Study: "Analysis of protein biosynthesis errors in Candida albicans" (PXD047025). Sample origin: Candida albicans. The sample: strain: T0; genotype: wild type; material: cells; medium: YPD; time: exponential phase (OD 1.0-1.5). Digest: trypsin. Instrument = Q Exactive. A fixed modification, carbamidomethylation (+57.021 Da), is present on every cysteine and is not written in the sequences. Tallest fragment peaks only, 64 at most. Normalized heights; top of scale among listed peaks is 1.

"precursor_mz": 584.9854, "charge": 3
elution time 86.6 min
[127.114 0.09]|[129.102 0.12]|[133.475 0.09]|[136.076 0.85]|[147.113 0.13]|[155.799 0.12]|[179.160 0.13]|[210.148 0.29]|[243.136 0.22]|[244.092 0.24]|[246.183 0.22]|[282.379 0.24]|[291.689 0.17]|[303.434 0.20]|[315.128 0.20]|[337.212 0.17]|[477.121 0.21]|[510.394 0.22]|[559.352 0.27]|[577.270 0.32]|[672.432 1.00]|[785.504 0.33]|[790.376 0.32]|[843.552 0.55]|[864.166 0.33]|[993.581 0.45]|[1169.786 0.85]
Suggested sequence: VYNEAIDYLLELAVK (highly likely)
Monoisotopic mass: 1751.9346 Da
Precursor mass error: -0.1 ppm
Matched intensity: 39%
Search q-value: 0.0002
Protein's organism: Candida albicans
Observed mass: 1751.934 Da
Residues whose order the peaks leave open: V1-A5, I6-Y8, E11-A13
Ions assigned: [(129.102, "y1-H2O"), (136.076, "imm. Y"), (147.113, "y1"), (246.183, "y2"), (559.352, "y5"), (577.270, "b5"), (672.432, "y6"), (785.504, "y7")]